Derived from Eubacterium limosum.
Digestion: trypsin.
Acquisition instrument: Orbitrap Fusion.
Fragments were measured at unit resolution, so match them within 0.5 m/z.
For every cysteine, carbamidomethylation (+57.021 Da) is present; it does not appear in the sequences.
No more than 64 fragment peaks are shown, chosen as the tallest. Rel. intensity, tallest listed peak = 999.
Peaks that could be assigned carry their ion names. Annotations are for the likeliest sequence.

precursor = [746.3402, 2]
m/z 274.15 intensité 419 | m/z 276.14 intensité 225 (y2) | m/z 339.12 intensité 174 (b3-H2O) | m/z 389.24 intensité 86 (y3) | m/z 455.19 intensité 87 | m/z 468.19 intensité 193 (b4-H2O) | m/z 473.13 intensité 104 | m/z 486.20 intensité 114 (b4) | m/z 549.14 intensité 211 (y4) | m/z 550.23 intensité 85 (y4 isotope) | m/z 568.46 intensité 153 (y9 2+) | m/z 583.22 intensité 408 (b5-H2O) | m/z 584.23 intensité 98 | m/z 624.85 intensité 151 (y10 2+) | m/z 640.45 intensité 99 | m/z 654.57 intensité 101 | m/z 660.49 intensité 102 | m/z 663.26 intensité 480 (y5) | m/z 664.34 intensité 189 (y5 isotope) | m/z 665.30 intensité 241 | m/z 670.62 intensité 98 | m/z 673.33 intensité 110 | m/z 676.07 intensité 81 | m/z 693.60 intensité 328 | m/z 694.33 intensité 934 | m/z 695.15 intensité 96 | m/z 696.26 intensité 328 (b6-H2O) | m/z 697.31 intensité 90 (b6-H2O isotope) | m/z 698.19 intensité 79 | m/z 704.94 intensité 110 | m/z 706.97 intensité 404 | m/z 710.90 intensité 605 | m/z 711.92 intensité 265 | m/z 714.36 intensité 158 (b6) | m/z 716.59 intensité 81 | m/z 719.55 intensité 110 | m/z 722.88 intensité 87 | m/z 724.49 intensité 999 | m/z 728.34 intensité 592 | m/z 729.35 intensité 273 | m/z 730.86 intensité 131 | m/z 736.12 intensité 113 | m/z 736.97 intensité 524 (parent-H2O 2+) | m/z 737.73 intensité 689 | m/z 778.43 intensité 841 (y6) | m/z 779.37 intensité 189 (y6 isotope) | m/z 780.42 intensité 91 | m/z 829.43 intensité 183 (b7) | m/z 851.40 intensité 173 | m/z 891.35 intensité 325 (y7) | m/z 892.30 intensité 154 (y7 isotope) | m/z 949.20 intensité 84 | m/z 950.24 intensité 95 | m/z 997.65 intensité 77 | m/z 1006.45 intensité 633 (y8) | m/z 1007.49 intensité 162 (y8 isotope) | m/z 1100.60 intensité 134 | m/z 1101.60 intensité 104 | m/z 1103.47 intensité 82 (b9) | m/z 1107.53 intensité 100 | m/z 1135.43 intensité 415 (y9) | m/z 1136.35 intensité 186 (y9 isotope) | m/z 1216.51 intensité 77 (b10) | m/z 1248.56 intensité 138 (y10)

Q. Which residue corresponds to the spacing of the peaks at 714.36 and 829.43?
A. The distance between the peaks is 115.07, which fits the residue mass of aspartate (D), 115.03.

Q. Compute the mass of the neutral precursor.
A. It comes to 1490.666 Da, via (m/z − 1.00728) × 2.

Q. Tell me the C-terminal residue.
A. Arginine [R].

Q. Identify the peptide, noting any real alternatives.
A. ENIEDLDNCITR
Confidence: 99%

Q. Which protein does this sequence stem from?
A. PTS glucose transporter subunit IIA (B2M23_10370, A0AAC9W2Q2), residues 500 to 511 (shared; other genes: 1).

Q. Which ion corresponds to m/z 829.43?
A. m/z 829.43 is identified as b7, representing the first 7 residues (ENIEDLD), charge 1+.